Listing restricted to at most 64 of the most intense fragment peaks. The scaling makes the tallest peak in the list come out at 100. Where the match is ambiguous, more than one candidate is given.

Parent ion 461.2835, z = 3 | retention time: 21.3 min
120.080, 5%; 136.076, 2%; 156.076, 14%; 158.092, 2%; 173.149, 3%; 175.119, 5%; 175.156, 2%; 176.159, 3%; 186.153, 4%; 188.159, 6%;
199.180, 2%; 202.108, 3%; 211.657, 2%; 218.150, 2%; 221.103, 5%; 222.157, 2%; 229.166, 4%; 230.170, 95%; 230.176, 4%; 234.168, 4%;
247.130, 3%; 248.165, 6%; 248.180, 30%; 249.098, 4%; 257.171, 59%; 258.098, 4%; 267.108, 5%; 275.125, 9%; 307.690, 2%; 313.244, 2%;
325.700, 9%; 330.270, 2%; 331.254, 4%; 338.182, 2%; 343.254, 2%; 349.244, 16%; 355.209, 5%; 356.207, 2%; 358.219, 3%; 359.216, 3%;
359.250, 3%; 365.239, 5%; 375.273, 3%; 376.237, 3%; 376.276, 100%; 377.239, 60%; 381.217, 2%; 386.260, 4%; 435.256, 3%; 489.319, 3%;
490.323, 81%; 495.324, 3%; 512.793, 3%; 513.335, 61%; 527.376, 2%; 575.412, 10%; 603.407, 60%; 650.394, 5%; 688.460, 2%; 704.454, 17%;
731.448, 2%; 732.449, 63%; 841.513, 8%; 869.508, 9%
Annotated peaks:
y1 +K(tmt) 376.276
y2 +H 513.335
y2^2 257.171
y3 +H 650.394
y3^2 325.700
b1 +(tmt)-F 377.239
b2 +L 490.323
b3 +L 603.407
b4 +E 732.449
b5 +H 869.508
b5^2 435.256
y1-NH3 359.250
y2-H2O 495.324
y4-H2O^2 381.217
a1 349.244
a3 575.412
a4 704.454
a5 841.513
HH-CO internal 247.130
EH-H2O internal 249.098
EH internal 267.108
HH internal 275.125
F immonium 120.080
tag ion 230.170
Call: (tmt)-FLLEHHK(tmt), probability 0.99
Modified residues: a TMT 6/10/11-plex tag on the N-terminus and a TMT 6/10/11-plex tag on K7 | Theoretical neutral mass: 1380.8284 Da | Precursor error: +0.2 ppm | Intensity explained: 81% | Cleavages seen: 6 of 6 | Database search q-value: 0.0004 | Neutral mass: 1380.829 Da

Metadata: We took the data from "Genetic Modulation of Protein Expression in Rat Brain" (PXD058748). Sample source (organism): Rattus norvegicus. Sample details: material: whole brain. The proteins had been digested by trypsin. Peptides were fragmented with HCD and the spectra were recorded on Orbitrap Fusion.